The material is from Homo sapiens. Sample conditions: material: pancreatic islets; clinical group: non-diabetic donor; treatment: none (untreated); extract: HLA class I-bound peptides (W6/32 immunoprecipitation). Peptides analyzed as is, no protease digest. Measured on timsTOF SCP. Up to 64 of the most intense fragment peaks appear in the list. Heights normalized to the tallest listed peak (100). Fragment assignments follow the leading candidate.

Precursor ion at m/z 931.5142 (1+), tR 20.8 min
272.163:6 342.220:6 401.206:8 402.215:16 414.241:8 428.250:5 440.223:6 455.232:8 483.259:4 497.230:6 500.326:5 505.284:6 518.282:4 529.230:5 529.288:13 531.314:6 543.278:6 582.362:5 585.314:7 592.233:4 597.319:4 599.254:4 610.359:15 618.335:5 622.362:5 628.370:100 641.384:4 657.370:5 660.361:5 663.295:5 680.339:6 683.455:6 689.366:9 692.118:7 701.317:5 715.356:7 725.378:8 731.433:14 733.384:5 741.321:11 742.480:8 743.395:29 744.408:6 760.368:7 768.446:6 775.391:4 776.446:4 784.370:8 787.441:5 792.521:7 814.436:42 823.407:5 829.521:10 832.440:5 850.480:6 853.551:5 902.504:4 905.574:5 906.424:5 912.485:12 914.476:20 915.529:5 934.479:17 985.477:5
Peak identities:
272.163: b3
401.206: b4
414.241: KVDA internal
428.250: VAEK internal
531.314: y5
610.359: b6-H2O
628.370: b6
660.361: y6
725.378: b7-H2O
743.395: b7
744.408: b7 isotope
814.436: b8
914.476: precursor-NH3
Leading candidate: TVAEKVDAV, probability 99%
Modified residues: none
Theoretical neutral mass: 930.5022 Da
Error: +5.1 ppm
Intensity explained: 44%
From protein: Lys-63-specific deubiquitinase BRCC36 (BRCC3, P46736)
Protein's organism: Homo sapiens
Measured neutral mass: 930.507 Da